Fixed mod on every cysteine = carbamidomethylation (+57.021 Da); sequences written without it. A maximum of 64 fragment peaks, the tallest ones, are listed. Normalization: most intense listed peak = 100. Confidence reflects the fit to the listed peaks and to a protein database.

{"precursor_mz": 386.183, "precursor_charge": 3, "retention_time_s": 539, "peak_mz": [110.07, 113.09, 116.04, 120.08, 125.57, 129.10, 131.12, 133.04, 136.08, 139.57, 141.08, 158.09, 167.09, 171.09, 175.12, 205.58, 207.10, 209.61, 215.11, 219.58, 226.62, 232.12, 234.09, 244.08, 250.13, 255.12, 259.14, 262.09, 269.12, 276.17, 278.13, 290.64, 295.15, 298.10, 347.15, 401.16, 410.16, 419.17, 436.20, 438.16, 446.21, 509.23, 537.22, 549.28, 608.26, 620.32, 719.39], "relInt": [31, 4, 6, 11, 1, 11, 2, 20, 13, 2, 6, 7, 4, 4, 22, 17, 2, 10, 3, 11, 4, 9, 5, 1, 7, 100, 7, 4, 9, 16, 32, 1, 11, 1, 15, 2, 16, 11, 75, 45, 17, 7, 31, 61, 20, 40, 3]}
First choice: [Delta:H(2)C(2)]-GGHCVALCTR (confidence 85%)
Mods: an acetaldehyde adduct on the N-terminus | Explained intensity: 66% | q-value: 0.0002 | Source protein: Bone marrow proteoglycan (PRG2, P13727) | Position in protein: 194-203
Peak identities: {"175.12": "y1", "276.17": "y2", "436.20": "y3", "549.28": "y4", "620.32": "y5", "719.39": "y6", "278.13": "b3", "139.57": "b3^2+", "438.16": "b4", "219.58": "b4^2+", "537.22": "b5", "269.12": "b5^2+", "608.26": "b6", "158.09": "y1-17", "259.14": "y2-17", "419.17": "y3-17", "250.13": "a3", "410.16": "a4", "509.23": "a5", "234.09": "int. CT-28", "244.08": "int. CT-18", "262.09": "int. CT", "298.10": "int. HC", "110.07": "imm H", "133.04": "imm C(cam)"}

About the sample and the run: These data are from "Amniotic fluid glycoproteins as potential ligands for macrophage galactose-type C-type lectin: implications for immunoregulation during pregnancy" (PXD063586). Sample origin: Homo sapiens. The digest was prepared with trypsin. The instrument was Orbitrap Exploris 480.